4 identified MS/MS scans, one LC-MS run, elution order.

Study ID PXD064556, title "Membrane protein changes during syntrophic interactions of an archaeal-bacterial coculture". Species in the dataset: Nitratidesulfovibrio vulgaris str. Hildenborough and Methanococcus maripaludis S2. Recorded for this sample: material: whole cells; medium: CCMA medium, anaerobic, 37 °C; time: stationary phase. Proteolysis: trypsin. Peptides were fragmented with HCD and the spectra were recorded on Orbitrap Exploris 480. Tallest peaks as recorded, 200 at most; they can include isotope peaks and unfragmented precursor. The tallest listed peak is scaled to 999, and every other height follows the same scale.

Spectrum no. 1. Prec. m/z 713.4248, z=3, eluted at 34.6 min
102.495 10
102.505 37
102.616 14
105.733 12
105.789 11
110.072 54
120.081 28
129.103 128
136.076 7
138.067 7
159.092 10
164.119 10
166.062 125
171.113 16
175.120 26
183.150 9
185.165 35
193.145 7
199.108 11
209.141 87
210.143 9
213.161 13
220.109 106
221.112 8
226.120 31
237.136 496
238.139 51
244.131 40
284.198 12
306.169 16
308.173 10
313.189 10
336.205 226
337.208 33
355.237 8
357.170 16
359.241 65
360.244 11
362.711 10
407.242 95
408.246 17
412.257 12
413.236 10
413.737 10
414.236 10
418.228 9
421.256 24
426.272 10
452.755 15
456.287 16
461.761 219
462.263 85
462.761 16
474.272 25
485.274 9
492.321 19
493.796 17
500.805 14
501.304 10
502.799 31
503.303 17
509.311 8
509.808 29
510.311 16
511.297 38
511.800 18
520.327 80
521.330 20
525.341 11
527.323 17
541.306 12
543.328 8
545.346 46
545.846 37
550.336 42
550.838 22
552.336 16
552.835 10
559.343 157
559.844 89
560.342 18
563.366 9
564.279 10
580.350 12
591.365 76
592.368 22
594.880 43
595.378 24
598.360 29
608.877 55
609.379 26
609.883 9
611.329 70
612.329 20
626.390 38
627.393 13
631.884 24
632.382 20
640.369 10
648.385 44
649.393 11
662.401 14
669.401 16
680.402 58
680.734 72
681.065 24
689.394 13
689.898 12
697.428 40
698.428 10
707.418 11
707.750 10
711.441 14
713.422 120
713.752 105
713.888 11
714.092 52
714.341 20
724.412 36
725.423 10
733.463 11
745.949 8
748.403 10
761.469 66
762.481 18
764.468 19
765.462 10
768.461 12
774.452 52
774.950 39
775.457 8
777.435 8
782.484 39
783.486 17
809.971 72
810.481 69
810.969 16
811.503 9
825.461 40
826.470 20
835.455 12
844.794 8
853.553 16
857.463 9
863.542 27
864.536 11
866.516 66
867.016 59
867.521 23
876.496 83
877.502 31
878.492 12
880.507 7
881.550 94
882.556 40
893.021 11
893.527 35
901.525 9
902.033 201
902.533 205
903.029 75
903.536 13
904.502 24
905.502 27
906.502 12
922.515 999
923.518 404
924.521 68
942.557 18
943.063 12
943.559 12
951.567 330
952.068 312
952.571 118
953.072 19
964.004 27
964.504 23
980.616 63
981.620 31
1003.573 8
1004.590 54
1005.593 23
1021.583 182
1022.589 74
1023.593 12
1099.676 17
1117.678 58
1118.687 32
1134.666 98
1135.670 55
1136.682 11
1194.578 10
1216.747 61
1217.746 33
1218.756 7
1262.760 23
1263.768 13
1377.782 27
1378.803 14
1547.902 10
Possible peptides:
- VHVALAGLDKLVPTLHDALR (99%)
Fragment assignments: 175.120 [y1]; 359.241 [y3]; 474.272 [y4]; 611.329 [y5]; 306.169 [y5^2]; 724.412 [y6]; 362.711 [y6^2]; 825.461 [y7]; 413.236 [y7^2]; 922.515 [y8]; 461.761 [y8^2]; 1021.583 [y9]; 511.297 [y9^2]; 1134.666 [y10]; 1262.760 [y11]; 631.884 [y11^2]; 1377.782 [y12]; 689.394 [y12^2]; 745.949 [y13^2]; 1547.902 [y14]; 774.452 [y14^2]; 809.971 [y15^2]; 866.516 [y16^2]; 902.033 [y17^2]; 951.567 [y18^2]; 680.402 [y19^3]; 237.136 [b2]; 336.205 [b3]; 407.242 [b4]; 520.327 [b5]; 591.365 [b6]; 648.385 [b7]; 761.469 [b8]; 876.496 [b9]; 1004.590 [b10]; 502.799 [b10^2]; 1117.678 [b11]; 559.343 [b11^2]; 1216.747 [b12]; 608.877 [b12^2]; 764.468 [b15^2]; 904.502 [y8-H2O]; 452.755 [y8-H2O^2]; 1003.573 [y9-H2O]; 893.021 [y17-H2O^2]; 942.557 [y18-H2O^2]; 493.796 [b10-H2O^2]; 1099.676 [b11-H2O]; 550.336 [b11-H2O^2]; 209.141 [a2]; 563.366 [a6]; 707.418 [prec-H2O^3]; 713.422 [prec^3]; 171.113 [internal-VA]; 185.165 [internal-LV-CO]; 199.108 [internal-PT]; 213.161 [internal-LV]; 244.131 [internal-DK]; 284.198 [internal-VAL]; 308.173 [internal-HVA]; 313.189 [internal-ALAG]; 355.237 [internal-VALA]; 414.236 [internal-GLDK]; 421.256 [internal-HVAL]; 456.287 [internal-DKLV]; 564.279 [internal-PTLHD]; 110.072 [immonium H]; 210.143 [a2 13C]; 238.139 [b2 13C]; 337.208 [b3 13C]; 360.244 [y3 13C]; 408.246 [b4 13C]; 413.737 [y7^2 13C]; 462.263 [y8^2 13C]; 462.761 [y8^2 13C2]; 503.303 [b10^2 13C]; 511.800 [y9^2 13C]; 521.330 [b5 13C]; 550.838 [b11-H2O^2 13C]; 559.844 [b11^2 13C]; 560.342 [b11^2 13C2]; 592.368 [b6 13C]; 609.379 [b12^2 13C]; 609.883 [b12^2 13C2]; 612.329 [y5 13C]; 632.382 [y11^2 13C]; 649.393 [b7 13C]; 680.734 [y19^3 13C]; 681.065 [y19^3 13C2]; 689.898 [y12^2 13C]; 707.750 [prec-H2O^3 13C]; 713.752 [prec^3 13C]; 714.092 [prec^3 13C2]; 774.950 [y14^2 13C]; 775.457 [y14^2 13C2]; 826.470 [y7 13C]; 867.016 [y16^2 13C]; 867.521 [y16^2 13C2]; 877.502 [b9 13C]; 902.533 [y17^2 13C]; 903.029 [y17^2 13C2]; 903.536 [y17^2 13C3]; 923.518 [y8 13C]; 924.521 [y8 13C2]; 943.063 [y18-H2O^2 13C]; 943.559 [y18-H2O^2 13C2]; 952.068 [y18^2 13C]; 952.571 [y18^2 13C2]; 953.072 [y18^2 13C3]; 1005.593 [b10 13C]; 1022.589 [y9 13C]; 1023.593 [y9 13C2]; 1118.687 [b11 13C]; 1135.670 [y10 13C]; 1136.682 [y10 13C2]; 1217.746 [b12 13C]; 1218.756 [b12 13C2]; 1263.768 [y11 13C]

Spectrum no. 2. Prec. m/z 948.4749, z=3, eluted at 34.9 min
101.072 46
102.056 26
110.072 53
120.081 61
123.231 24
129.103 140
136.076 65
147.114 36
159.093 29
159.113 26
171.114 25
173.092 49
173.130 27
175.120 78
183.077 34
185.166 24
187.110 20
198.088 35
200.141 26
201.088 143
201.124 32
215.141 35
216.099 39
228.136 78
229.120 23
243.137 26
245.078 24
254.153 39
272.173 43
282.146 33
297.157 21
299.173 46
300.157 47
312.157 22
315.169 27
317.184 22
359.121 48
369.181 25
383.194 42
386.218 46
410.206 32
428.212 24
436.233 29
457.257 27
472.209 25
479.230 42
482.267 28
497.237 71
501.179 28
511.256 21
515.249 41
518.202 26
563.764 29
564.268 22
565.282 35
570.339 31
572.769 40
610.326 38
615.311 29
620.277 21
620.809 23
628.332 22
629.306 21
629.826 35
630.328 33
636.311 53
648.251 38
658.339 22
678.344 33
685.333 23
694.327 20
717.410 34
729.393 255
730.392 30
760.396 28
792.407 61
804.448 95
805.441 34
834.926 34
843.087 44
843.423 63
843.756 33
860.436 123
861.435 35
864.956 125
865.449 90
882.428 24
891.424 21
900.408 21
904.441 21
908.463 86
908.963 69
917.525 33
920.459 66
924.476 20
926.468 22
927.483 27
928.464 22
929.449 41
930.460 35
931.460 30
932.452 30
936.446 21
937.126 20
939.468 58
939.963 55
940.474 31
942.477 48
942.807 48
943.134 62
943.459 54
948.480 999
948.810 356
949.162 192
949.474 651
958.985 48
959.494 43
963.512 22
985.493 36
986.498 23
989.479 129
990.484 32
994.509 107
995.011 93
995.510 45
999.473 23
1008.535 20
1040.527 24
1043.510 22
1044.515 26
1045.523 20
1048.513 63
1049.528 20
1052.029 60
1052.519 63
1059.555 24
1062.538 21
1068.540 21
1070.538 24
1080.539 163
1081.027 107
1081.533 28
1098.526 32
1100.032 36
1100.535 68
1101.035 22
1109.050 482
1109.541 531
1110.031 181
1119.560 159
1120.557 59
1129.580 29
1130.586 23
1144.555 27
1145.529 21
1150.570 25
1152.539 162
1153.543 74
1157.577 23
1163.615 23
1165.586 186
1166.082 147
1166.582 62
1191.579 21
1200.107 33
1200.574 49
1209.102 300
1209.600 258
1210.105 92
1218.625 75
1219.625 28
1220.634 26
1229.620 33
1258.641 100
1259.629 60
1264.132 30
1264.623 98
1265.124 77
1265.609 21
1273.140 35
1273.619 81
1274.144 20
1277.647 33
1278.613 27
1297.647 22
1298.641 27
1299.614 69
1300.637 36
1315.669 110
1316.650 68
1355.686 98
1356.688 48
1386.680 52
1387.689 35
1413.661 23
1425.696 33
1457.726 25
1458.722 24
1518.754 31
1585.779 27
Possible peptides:
- GEDREVSGVNTLEAAGPDEISFLANPR (90%)
Fragment assignments: 175.120 [y1]; 272.173 [y2]; 386.218 [y3]; 457.257 [y4]; 570.339 [y5]; 717.410 [y6]; 804.448 [y7]; 917.525 [y8]; 1258.641 [y11]; 629.826 [y11^2]; 1315.669 [y12]; 658.339 [y12^2]; 1457.726 [y14]; 929.449 [b9]; 572.769 [b11^2]; 629.306 [b12^2]; 1585.779 [b16]; 1144.555 [y10-NH3]; 1297.647 [y12-H2O]; 1298.641 [y12-NH3]; 685.333 [y13-NH3^2]; 1070.538 [y21-H2O^2]; 563.764 [b11-H2O^2]; 942.477 [prec-H2O^3]; 102.056 [immonium E]; 120.081 [immonium F]; 564.268 [b11-H2O^2 13C]; 630.328 [y11^2 13C]; 930.460 [b9 13C]; 931.460 [b9 13C2]; 942.807 [prec-H2O^3 13C]; 943.134 [prec-H2O^3 13C2]; 1458.722 [y14 13C]
Likely co-fragmented peptide: EAVQSLGGDATSPLYHVAQQGVAEFNR [z=3] - 201.088 [b2]; 300.157 [b3]; 436.233 [y3]; 515.249 [b5]; 628.332 [b6]; 636.311 [y5]; 792.407 [y7]; 920.459 [y8]; 1119.560 [y10]; 1218.625 [y11]; 1355.686 [y12]; 1518.754 [y13]

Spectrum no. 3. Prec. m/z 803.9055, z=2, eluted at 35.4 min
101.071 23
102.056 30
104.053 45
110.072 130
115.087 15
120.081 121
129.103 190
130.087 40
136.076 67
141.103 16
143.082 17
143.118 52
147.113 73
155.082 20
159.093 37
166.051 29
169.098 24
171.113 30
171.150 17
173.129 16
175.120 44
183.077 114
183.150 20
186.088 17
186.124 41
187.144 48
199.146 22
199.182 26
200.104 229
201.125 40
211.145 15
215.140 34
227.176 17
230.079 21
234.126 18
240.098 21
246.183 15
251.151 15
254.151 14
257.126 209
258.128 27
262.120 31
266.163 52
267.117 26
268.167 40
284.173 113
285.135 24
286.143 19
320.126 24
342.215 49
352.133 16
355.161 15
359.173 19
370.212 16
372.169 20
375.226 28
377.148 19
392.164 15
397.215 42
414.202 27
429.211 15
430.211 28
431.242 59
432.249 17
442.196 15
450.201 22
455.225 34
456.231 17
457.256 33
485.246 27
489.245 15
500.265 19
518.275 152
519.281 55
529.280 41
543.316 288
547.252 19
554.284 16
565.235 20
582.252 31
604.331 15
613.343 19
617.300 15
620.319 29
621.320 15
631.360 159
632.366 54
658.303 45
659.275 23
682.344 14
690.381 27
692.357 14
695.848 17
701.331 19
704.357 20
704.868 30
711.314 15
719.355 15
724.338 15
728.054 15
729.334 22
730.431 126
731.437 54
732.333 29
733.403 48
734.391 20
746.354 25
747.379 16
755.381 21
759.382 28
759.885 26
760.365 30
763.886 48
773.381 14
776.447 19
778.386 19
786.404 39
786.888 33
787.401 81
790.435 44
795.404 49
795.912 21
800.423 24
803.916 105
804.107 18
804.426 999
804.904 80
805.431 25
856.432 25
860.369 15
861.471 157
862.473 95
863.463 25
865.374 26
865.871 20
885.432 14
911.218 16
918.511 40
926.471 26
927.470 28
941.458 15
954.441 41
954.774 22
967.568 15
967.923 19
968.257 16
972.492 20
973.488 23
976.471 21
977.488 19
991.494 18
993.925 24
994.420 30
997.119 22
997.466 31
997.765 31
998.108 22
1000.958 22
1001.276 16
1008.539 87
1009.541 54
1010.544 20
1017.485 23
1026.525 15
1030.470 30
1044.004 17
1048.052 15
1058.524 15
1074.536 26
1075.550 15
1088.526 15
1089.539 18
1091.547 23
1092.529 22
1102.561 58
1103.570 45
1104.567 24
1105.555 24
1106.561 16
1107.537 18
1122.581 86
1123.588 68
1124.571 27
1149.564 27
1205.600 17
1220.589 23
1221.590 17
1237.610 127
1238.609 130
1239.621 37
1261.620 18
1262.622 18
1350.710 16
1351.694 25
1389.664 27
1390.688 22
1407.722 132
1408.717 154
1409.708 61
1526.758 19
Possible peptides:
- AQGLDNFMVLSFHK (90%)
Fragment assignments: 147.113 [y1]; 284.173 [y2]; 431.242 [y3]; 518.275 [y4]; 631.360 [y5]; 730.431 [y6]; 861.471 [y7]; 1008.539 [y8]; 1122.581 [y9]; 1237.610 [y10]; 1407.722 [y12]; 704.357 [y12^2]; 200.104 [b2]; 257.126 [b3]; 370.212 [b4]; 746.354 [b7]; 1089.539 [b10]; 129.103 [y1-H2O]; 130.087 [y1-NH3]; 266.163 [y2-H2O]; 500.265 [y4-H2O]; 613.343 [y5-H2O]; 1105.555 [y9-NH3]; 1220.589 [y10-NH3]; 1390.688 [y12-NH3]; 695.848 [y12-NH3^2]; 759.382 [y13-H2O^2]; 183.077 [b2-NH3]; 240.098 [b3-NH3]; 582.252 [b6-NH3]; 860.369 [b8-NH3]; 342.215 [a4]; 795.404 [prec-NH3^2]; 143.118 [internal-GL-CO]; 171.113 [internal-GL]; 173.129 [internal-LS-CO]; 186.088 [internal-QG]; 201.125 [internal-LS]; 230.079 [internal-DN]; 234.126 [internal-NF-CO]; 262.120 [internal-NF]; 285.135 [internal-FH]; 286.143 [internal-GLD]; 372.169 [internal-SFH]; 377.148 [internal-DNF]; 414.202 [internal-QGLD]; 101.071 [immonium Q]; 104.053 [immonium M]; 110.072 [immonium H]; 120.081 [immonium F]; 258.128 [b3 13C]; 432.249 [y3 13C]; 519.281 [y4 13C]; 632.366 [y5 13C]; 731.437 [y6 13C]; 759.885 [y13-H2O^2 13C]; 795.912 [prec-NH3^2 13C]; 862.473 [y7 13C]; 1009.541 [y8 13C]; 1010.544 [y8 13C2]; 1106.561 [y9-NH3 13C]; 1123.588 [y9 13C]; 1221.590 [y10-NH3 13C]; 1238.609 [y10 13C]; 1239.621 [y10 13C2]; 1408.717 [y12 13C]; 1409.708 [y12 13C2]

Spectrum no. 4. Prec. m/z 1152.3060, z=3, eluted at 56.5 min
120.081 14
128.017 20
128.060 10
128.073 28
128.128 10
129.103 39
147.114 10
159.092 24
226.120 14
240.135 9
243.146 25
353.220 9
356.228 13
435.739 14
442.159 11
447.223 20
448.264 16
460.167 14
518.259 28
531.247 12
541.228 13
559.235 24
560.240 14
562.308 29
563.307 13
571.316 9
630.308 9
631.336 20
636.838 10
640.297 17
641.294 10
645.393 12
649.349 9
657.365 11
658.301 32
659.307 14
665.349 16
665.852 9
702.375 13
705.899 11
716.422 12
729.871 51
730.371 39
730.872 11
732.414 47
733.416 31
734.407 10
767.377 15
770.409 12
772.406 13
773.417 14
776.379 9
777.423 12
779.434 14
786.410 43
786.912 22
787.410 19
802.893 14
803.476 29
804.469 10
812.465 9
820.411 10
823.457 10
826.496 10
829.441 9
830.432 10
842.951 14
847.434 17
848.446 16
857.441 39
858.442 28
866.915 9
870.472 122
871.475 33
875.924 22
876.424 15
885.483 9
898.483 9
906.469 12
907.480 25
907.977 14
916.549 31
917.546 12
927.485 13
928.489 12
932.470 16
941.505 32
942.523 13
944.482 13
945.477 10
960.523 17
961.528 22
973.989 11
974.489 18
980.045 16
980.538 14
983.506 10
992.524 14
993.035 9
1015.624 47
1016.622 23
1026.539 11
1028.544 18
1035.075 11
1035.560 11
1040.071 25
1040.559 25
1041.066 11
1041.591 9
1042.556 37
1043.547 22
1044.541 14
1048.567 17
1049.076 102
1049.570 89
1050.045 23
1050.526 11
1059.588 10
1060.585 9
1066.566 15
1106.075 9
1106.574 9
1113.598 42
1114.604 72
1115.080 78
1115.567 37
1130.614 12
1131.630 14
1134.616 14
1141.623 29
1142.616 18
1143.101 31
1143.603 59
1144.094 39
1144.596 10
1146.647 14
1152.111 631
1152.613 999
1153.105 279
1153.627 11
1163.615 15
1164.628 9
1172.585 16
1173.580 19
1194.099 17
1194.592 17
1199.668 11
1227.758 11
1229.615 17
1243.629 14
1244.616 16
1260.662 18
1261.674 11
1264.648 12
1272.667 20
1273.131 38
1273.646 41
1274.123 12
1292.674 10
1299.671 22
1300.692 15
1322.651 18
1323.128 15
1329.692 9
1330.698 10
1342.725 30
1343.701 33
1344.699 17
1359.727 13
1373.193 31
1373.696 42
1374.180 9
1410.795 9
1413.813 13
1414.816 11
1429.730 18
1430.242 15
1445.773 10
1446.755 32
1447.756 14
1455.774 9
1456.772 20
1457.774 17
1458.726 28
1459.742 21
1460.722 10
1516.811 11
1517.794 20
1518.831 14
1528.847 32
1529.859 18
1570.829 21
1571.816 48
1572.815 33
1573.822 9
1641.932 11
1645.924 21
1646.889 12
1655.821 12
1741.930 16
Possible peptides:
- NLTVRVEDTLMGEILEIDADLVVLSAGLEAKK (90%)
Fragment assignments: 147.114 [y1]; 645.393 [y6]; 716.422 [y7]; 803.476 [y8]; 916.549 [y9]; 1015.624 [y10]; 1227.758 [y12]; 1413.813 [y14]; 1528.847 [y15]; 1641.932 [y16]; 942.523 [y18^2]; 812.465 [b7]; 927.485 [b8]; 1028.544 [b9]; 1141.623 [b10]; 571.316 [b10^2]; 1272.667 [b11]; 636.838 [b11^2]; 1329.692 [b12]; 665.349 [b12^2]; 1458.726 [b13]; 729.871 [b13^2]; 1571.816 [b14]; 786.410 [b14^2]; 842.951 [b15^2]; 907.480 [b16^2]; 129.103 [y1-H2O]; 562.308 [b10-H2O^2]; 898.483 [b16-H2O^2]; 665.852 [b12^2 13C]; 730.371 [b13^2 13C]; 730.872 [b13^2 13C2]; 786.912 [b14^2 13C]; 787.410 [b14^2 13C2]; 907.977 [b16^2 13C]; 917.546 [y9 13C]; 928.489 [b8 13C]; 1016.622 [y10 13C]; 1330.698 [b12 13C]; 1414.816 [y14 13C]; 1459.742 [b13 13C]; 1529.859 [y15 13C]; 1572.815 [b14 13C]; 1573.822 [b14 13C2]
Likely co-fragmented peptide: ATGDDVVKASVEAVIDGINKLMG [z=2] - 460.167 [b5]; 559.235 [b6]; 658.301 [b7]; 732.414 [y7]; 847.434 [y8]; 857.441 [b9]; 960.523 [y9]; 1059.588 [y10]; 1172.585 [b12]; 1445.773 [y14]; 1455.774 [b15]; 1516.811 [y15]